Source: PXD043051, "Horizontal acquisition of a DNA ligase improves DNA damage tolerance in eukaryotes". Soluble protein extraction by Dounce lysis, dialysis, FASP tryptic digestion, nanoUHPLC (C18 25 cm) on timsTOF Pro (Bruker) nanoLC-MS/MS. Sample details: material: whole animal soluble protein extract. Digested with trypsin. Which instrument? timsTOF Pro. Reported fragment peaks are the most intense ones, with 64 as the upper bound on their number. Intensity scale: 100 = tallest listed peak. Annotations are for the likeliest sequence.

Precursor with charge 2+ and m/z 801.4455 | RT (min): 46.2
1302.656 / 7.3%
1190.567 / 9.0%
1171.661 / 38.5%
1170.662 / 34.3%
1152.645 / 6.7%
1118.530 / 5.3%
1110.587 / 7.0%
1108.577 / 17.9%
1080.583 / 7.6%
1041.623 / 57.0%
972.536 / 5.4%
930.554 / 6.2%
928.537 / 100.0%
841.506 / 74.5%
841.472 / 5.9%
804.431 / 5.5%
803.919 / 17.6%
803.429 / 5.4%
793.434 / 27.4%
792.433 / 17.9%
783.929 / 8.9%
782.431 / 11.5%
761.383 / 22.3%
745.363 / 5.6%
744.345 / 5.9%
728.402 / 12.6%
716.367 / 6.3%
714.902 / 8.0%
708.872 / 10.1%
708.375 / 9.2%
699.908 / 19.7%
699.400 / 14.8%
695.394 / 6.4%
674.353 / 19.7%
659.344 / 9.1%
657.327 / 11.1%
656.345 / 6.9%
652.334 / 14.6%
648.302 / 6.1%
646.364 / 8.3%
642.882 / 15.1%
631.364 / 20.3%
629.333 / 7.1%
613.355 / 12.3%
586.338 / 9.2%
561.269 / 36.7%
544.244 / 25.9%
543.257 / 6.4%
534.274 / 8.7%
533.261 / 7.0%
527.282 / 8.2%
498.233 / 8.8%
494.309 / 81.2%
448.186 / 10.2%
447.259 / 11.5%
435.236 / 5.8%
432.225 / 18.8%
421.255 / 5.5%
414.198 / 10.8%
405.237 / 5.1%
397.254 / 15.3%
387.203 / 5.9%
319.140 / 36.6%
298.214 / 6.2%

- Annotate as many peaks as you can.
  y8 at 928.54 | y4 at 494.31 | y7 at 841.51 | y9 at 1041.62 | y10 13C at 1171.66 | b5 at 561.27 | b3 at 319.14 | y10 at 1170.66 | b5-17 at 544.24 | b7 at 761.38 | y5 at 631.36 | b6 at 674.35 | y12(2+) 13C at 699.91 | b4 at 432.23 | precursor-18(2+) at 792.43 | b10 at 1108.58 | y3 at 397.25 | y12(2+) at 699.40 | b6-17 at 657.33 | internal-GNLE at 414.20 | a10 at 1080.58 | b6-18 at 656.35 | y10-18 at 1152.65 | b5-18 at 543.26 | internal-SPIH at 435.24 | y7(2+) at 421.26

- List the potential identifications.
  FGNLEISPIHPHLK
Certainty: firm, 99%

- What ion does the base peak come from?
  m/z 928.537 = y8; the last 8 residues (SPIHPHLK), charge 1+.

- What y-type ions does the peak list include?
  y3, y4, y5, y7, y8, y9, y10 and y12.

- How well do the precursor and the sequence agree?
  The computed m/z is 801.4436; the error is therefore +2.4 ppm.